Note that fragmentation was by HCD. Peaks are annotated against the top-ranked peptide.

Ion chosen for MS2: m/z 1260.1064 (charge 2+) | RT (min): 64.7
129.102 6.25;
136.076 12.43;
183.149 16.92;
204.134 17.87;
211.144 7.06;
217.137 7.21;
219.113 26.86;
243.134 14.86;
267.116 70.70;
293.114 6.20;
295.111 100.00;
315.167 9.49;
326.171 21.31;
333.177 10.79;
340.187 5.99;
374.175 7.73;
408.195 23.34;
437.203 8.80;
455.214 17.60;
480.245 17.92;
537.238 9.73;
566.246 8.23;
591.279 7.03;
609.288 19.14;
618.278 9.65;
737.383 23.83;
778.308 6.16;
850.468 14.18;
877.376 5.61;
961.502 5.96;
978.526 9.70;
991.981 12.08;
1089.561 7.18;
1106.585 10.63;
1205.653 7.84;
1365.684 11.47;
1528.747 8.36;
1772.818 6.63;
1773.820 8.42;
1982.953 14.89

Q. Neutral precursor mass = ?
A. 2518.198 Da; that is (m/z − 1.00728) times 2.

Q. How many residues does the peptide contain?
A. Peptide length = 20 residues.

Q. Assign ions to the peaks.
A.
204.13,y2
333.18,y3
480.25,y4
609.29,y5
737.38,y6
850.47,y7
978.53,y8
1106.59,y9
1205.65,y10
1365.68,y11
1528.75,y12
1772.82,y14
1982.95,y16
991.98,y16 2+
295.11,b2
408.20,b3
537.24,b4
129.10,y1-H2O
315.17,y3-H2O
591.28,y5-H2O
961.50,y8-NH3
1089.56,y9-NH3
267.12,a2
183.15,internal-PI-CO
211.14,internal-PI
243.13,internal-IE
293.11,internal-EY
326.17,internal-PID
340.19,internal-IEP
374.18,internal-MIE
455.21,internal-EPID
618.28,internal-PIDEY
778.31,internal-PIDEYC(cam)
136.08,Y immonium
1773.82,y14 isotope

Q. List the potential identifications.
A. YMIEPIDEYC(cam)VQQLKEFEGK (near certain)